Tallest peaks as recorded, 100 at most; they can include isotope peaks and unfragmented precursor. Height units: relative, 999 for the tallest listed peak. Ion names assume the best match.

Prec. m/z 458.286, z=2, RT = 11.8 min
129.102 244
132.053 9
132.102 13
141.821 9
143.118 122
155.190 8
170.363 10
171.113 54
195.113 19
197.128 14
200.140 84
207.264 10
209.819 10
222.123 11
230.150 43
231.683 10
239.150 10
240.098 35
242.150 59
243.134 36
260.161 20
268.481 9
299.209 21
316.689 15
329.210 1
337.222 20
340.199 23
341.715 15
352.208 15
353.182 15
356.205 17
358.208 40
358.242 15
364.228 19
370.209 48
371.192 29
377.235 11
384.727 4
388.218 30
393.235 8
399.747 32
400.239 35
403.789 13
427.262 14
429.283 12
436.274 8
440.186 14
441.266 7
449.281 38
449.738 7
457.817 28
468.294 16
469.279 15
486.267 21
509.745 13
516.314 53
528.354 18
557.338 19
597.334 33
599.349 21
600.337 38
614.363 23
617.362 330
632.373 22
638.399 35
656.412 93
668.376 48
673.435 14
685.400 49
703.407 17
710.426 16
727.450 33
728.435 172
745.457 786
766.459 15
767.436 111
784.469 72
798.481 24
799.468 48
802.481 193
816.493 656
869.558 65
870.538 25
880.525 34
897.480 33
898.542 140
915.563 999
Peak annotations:
132.102,y1
260.161,y2
388.218,y3
516.314,y4
617.362,y5
745.457,y6
816.493,y7
171.113,b2
299.209,b3
528.354,b5
656.412,b6
784.469,b7
242.150,y2-H2O
243.134,y2-NH3
370.209,y3-H2O
371.192,y3-NH3
599.349,y5-H2O
600.337,y5-NH3
727.450,y6-H2O
728.435,y6-NH3
364.228,y6-H2O^2
798.481,y7-H2O
799.468,y7-NH3
399.747,y7-H2O^2
400.239,y7-NH3^2
638.399,b6-H2O
766.459,b7-H2O
767.436,b7-NH3
143.118,a2
449.281,parent-H2O^2
915.563,parent
200.140,internal-AK
230.150,internal-KT
340.199,internal-TKQ-H2O
358.208,internal-TKQ
429.283,internal-AKTK
486.267,internal-TKQQ
Interpretation: VAKTKQQI - very strong
PTMs: none
Calculated mass: 914.5549 Da
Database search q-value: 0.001
Order taken from the database: none

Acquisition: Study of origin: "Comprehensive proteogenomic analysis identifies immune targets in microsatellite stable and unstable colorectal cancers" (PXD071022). This one is from Homo sapiens. Experimental condition: material: primary tumor tissue (colon); clinical group: colorectal signet ring cell carcinoma; extract: HLA class I peptides (W6/32 immunoprecipitation). The analysis was done without digesting the sample with a protease. For these measurements the instrument was Orbitrap Ascend.